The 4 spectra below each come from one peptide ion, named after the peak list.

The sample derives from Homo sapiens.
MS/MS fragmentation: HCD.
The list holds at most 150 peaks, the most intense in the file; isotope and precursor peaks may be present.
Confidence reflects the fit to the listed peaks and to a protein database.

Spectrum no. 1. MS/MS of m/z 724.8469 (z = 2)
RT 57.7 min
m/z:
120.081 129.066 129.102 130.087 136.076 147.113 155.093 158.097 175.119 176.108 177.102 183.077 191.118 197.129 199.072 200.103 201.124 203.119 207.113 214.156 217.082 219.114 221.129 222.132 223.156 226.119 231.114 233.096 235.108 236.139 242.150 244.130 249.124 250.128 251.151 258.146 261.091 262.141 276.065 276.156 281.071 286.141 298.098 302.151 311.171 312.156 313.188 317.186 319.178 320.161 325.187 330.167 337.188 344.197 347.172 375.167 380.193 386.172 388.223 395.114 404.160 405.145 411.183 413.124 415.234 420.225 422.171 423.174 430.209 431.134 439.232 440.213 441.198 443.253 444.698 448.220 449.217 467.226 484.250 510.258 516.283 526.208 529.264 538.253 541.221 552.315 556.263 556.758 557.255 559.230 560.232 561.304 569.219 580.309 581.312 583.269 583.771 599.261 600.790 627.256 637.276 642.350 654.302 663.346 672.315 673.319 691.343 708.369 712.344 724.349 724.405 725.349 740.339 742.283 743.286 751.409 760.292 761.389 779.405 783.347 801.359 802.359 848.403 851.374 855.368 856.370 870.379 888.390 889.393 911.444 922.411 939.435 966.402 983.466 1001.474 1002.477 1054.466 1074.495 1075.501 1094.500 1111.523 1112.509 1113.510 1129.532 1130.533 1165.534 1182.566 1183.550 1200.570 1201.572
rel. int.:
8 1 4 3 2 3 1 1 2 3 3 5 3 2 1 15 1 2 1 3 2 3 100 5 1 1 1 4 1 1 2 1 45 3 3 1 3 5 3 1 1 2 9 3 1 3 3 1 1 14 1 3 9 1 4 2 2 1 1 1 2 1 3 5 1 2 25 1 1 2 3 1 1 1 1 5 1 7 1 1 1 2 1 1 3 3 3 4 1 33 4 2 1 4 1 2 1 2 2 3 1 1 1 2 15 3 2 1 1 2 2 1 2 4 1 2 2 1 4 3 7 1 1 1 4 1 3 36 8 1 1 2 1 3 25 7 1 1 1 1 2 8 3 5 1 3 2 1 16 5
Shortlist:
1. TFAQLSELHC(+57.02)DK [99%]
Mass error: +1.9 ppm; Backbone bonds with an ion: 10 of 11; Order not fixed by the main ion series: T1-F2
Explained peaks: immonium F at 120.08, y1-H2O at 129.10, y1-NH3 at 130.09, y1 at 147.11, int FA-CO at 191.12, int SE-H2O at 199.07, int AQ at 200.10, int LS at 201.12, int QL-CO at 214.16, int SE at 217.08, int FA at 219.11, a2 at 221.13, a2 13C at 222.13, int LH-CO at 223.16, b2-H2O at 231.11, int QL at 242.15, y2-H2O at 244.13, b2 at 249.12, b2 13C at 250.13, int LH at 251.15, y2 at 262.14, int C(+57.02)D at 276.07, int HC(+57.02) at 298.10, b3-H2O at 302.15, int LSE-H2O at 312.16, int AQL at 313.19, b3 at 320.16, int LSE at 330.17, int FAQ at 347.17, int ELH at 380.19, y3-H2O at 404.16, y3-NH3 at 405.15, int LHC(+57.02) at 411.18, int HC(+57.02)D at 413.12, a4 at 420.23, y3 at 422.17, y3 13C at 423.17, b4-H2O at 430.21, int LSEL at 443.25, y7²⁺ at 444.70, b4 at 448.22, int SELH at 467.23, int LHC(+57.02)D at 526.21, y4-H2O at 541.22, y9-H2O²⁺ at 556.26, y9-NH3²⁺ at 556.76, y9-NH3²⁺ 13C at 557.26, y4 at 559.23, y4 13C at 560.23, b5 at 561.30, y10²⁺ at 600.79, y5-H2O at 654.30, y5 at 672.32, y5 13C at 673.32, y6-H2O at 783.35, y6 at 801.36, y6 13C at 802.36, y7-H2O at 870.38, y7 at 888.39, y7 13C at 889.39, y8-H2O at 983.47, y8 at 1001.47, y8 13C at 1002.48, y9-H2O at 1111.52, y9-NH3 at 1112.51, y9-NH3 13C at 1113.51, y9 at 1129.53, y9 13C at 1130.53, y10-H2O at 1182.57, y10-NH3 at 1183.55, y10 at 1200.57, y10 13C at 1201.57

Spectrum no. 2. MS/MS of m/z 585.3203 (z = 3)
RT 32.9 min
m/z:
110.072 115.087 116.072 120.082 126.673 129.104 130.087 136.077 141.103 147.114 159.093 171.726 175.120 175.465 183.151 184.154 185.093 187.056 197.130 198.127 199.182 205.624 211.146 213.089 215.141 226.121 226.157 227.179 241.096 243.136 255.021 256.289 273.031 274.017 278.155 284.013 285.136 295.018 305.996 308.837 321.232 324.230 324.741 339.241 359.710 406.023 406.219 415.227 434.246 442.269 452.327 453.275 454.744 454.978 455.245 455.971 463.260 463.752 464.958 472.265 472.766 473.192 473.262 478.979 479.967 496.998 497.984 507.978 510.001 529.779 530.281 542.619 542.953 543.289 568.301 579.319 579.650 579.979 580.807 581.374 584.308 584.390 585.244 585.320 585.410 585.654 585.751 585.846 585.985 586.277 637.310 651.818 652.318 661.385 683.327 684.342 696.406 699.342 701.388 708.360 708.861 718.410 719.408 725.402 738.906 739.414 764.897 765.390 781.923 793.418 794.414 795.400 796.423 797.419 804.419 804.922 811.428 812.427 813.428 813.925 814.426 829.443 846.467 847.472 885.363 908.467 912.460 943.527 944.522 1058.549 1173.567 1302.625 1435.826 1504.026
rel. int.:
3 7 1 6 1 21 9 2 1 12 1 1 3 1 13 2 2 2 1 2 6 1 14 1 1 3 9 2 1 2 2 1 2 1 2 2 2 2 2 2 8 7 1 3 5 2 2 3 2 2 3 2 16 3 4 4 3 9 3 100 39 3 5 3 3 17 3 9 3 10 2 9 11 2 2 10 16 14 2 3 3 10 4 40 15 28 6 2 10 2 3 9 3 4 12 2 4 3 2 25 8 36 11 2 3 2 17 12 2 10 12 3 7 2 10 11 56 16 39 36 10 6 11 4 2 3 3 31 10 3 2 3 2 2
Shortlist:
1. KPLLEDDPQGARKISS [90%]
Mass error: +1.2 ppm; Backbone bonds with an ion: 10 of 15; From protein: Lethal(3)malignant brain tumor-like protein 2 (L3MBTL2, Q969R5); Residues: 647-662; Order not fixed by the main ion series: A11-S16
Explained peaks: int LE-CO at 215.14, b2 at 226.16, int LE at 243.14, b3-H2O at 321.23, int PLL at 324.23, b3 at 339.24, y7²⁺ at 359.71, b7²⁺ at 406.22, y8-NH3²⁺ at 415.23, b4 at 452.33, b8²⁺ at 454.74, b8²⁺ 13C at 455.25, y9-H2O²⁺ at 463.26, y9-NH3²⁺ at 463.75, y9²⁺ at 472.27, y9²⁺ 13C at 472.77, y10²⁺ at 529.78, y10²⁺ 13C at 530.28, y15³⁺ at 542.62, y15³⁺ 13C at 542.95, y15³⁺ 13C2 at 543.29, int PLLED at 568.30, precursor-H2O³⁺ at 579.32, precursor-NH3³⁺ at 579.65, precursor-NH3³⁺ 13C at 579.98, b5 at 581.37, precursor³⁺ at 585.32, precursor³⁺ 13C at 585.65, precursor³⁺ 13C2 at 585.99, y12²⁺ at 651.82, y12²⁺ 13C at 652.32, y6 at 661.39, int PLLEDD at 683.33, b6 at 696.41, y13-H2O²⁺ at 699.34, y7-NH3 at 701.39, y13²⁺ at 708.36, y13²⁺ 13C at 708.86, y7 at 718.41, y7 13C at 719.41, y14²⁺ at 764.90, b7-H2O at 793.42, y15-H2O²⁺ at 804.42, y15-NH3²⁺ at 804.92, b7 at 811.43, b7 13C at 812.43, y15²⁺ at 813.43, y15²⁺ 13C at 813.93, y15²⁺ 13C2 at 814.43, y8-NH3 at 829.44, y8 at 846.47, y8 13C at 847.47, b8 at 908.47, y9 at 943.53, y10 at 1058.55, y11 at 1173.57, y12 at 1302.63

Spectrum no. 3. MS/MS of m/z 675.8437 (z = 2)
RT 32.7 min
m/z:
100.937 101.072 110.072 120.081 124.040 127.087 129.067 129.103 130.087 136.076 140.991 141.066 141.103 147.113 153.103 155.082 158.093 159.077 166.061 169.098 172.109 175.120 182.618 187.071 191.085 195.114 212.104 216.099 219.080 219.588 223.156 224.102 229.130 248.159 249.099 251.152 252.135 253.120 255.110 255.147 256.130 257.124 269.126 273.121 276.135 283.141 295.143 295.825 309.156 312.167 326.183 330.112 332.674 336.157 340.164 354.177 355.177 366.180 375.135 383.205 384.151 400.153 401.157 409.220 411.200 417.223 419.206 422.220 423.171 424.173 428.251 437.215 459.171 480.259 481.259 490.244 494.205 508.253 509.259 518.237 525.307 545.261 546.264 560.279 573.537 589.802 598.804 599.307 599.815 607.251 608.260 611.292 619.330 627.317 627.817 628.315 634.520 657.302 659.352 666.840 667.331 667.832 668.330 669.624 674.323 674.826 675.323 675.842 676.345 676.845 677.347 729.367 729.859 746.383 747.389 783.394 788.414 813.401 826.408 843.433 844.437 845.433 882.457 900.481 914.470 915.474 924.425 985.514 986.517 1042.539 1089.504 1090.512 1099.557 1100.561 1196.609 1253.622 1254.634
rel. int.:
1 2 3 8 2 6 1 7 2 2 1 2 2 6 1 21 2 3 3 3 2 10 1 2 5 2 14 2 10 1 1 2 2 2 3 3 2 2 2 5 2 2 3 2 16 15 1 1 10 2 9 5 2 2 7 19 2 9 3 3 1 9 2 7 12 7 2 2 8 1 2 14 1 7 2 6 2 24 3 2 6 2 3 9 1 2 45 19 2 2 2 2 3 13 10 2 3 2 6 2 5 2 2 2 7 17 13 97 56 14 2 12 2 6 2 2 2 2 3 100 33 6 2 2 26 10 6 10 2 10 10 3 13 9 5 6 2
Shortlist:
1. PGPGGAAPSLEQNR [99%]
Mass error: +3.0 ppm; Backbone bonds with an ion: 12 of 13; From protein: Ribosomal RNA processing protein 1 homolog B (RRP1B, Q14684); Residues: 414-427; Order not fixed by the main ion series: Q12-N13
Explained peaks: immonium Q at 101.07, a2 at 127.09, int GA at 129.07, int AP-CO at 141.10, b2 at 155.08, y1-NH3 at 158.09, int AP at 169.10, y1 at 175.12, int GPG at 212.10, b3 at 252.14, int APS at 256.13, int GGAA at 257.12, int GPGG at 269.13, int PGGA at 283.14, b4 at 309.16, int PGGAA at 354.18, int PGGAA 13C at 355.18, b5 at 366.18, a6 at 409.22, y3 at 417.22, b6-H2O at 419.21, y7²⁺ at 422.22, b6 at 437.22, a7 at 480.26, a7 13C at 481.26, b7-H2O at 490.24, b7 at 508.25, b7 13C at 509.26, y4 at 546.26, y12-H2O²⁺ at 589.80, y12²⁺ at 598.80, y12²⁺ 13C at 599.31, y13²⁺ at 627.32, y13²⁺ 13C at 627.82, y13²⁺ 13C2 at 628.32, y5 at 659.35, precursor-H2O²⁺ at 666.84, precursor-NH3²⁺ at 667.33, precursor-NH3²⁺ 13C at 667.83, precursor-NH3²⁺ 13C2 at 668.33, precursor²⁺ at 675.84, precursor²⁺ 13C at 676.35, precursor²⁺ 13C2 at 676.85, precursor²⁺ 13C3 at 677.35, y6-NH3 at 729.37, y6 at 746.38, y6 13C at 747.39, y7-NH3 at 826.41, y7 at 843.43, y7 13C at 844.44, y7 13C2 at 845.43, y8 at 914.47, y8 13C at 915.47, y9 at 985.51, y9 13C at 986.52, y10 at 1042.54, y11 at 1099.56, y11 13C at 1100.56, y12 at 1196.61, y13 at 1253.62, y13 13C at 1254.63

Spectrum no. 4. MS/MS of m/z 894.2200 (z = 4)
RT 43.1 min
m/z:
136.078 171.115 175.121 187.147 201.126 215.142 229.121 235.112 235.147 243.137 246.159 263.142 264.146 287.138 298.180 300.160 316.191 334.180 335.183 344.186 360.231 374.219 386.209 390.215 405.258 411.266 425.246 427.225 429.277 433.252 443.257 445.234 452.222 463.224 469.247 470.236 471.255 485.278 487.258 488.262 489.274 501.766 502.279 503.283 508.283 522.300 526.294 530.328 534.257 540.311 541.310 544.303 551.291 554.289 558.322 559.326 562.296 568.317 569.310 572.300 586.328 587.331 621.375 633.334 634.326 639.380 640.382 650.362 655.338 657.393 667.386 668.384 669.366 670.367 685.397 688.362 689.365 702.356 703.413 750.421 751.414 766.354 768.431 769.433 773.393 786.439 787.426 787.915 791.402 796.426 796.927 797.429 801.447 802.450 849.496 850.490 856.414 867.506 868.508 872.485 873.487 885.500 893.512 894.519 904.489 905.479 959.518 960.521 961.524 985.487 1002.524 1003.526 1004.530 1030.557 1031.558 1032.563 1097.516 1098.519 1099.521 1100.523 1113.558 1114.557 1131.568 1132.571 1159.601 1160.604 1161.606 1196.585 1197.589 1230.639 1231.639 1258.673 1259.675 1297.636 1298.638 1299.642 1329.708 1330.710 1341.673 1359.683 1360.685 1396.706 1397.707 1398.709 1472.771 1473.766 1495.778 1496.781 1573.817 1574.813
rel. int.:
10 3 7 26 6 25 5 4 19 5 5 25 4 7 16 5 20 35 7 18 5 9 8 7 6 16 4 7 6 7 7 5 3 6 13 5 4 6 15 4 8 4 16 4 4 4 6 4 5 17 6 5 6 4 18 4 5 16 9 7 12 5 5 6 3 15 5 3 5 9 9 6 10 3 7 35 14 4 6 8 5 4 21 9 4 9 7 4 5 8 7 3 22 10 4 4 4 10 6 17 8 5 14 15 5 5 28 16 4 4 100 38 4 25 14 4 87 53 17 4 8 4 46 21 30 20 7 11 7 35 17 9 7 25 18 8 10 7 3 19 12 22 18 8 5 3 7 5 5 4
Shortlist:
1. LTKM(+15.99)KEIAEAYLGKTVTNAVVTVPAYFNDSQR [90%]
Mass error: -1.1 ppm; Backbone bonds with an ion: 10 of 31; From protein: Heat shock cognate 71 kDa protein (HSPA8, P11142); Residues: 124-155; Order not fixed by the main ion series: L1-T2, K3-I7, A8-A19, P24-Y26, F27-D29, S30-Q31
Explained peaks: immonium Y at 136.08, y1 at 175.12, a2 at 187.15, b2 at 215.14, y3 at 390.22, y6 at 766.35, y25³⁺ at 905.48, y9 at 1097.52, y9 13C at 1098.52, y9 13C2 at 1099.52, y9 13C3 at 1100.52, y10 at 1196.59, y10 13C at 1197.59, y11 at 1297.64, y11 13C at 1298.64, y11 13C2 at 1299.64, y12 at 1396.71, y12 13C at 1397.71, y12 13C2 at 1398.71, y13 at 1495.78, y13 13C at 1496.78